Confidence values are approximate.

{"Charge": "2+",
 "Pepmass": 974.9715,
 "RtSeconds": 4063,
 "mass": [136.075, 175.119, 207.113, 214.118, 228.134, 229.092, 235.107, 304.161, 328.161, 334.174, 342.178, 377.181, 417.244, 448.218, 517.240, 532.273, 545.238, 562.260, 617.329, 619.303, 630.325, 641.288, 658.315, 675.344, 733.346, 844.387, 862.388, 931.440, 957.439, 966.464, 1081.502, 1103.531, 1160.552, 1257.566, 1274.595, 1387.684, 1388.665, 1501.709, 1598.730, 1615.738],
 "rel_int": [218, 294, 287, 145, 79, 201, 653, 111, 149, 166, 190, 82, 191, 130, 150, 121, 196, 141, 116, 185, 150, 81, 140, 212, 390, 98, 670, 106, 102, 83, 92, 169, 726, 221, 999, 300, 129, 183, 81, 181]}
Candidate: AYVNNLNGQIENSDLER
How sure: almost certain, 99%
Share of listed intensity explained: 88%; Bond coverage: 14 of 16; Observed mass: 1947.928 Da; Order taken from the database: A1-Y2, Q9-I10
Explained peaks: 136.08 Y immonium, 175.12 y1, 207.11 a2, 214.12 int VN, 228.13 int NL, 229.09 int NN, 235.11 b2, 304.16 y2, 328.16 int VNN, 334.17 b3, 342.18 int NNL, 377.18 int YVN, 417.24 y3, 448.22 b4, 532.27 y4, 545.24 b5-NH3, 562.26 b5, 619.30 y5, 658.32 b6-NH3, 675.34 b6, 733.35 y6, 862.39 y7, 957.44 b9-NH3, 966.46 precursor-NH3(2+), 1103.53 y9, 1160.55 y10, 1257.57 y11-NH3, 1274.60 y11, 1387.68 y12, 1501.71 y13, 1598.73 y14-NH3

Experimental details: Organism(s): Marchantia polymorpha. Experimental condition: run type: fraction series; material: thallus with rhizoids; pooled conditions: Tak-1, Tak-2, Mpfer-1, Mpmri-1; extract: strong cation exchange fractionation; fraction: SCX fraction 6. Protease for the digest: trypsin. Note that the data were acquired on Q Exactive Plus with HCD fragmentation.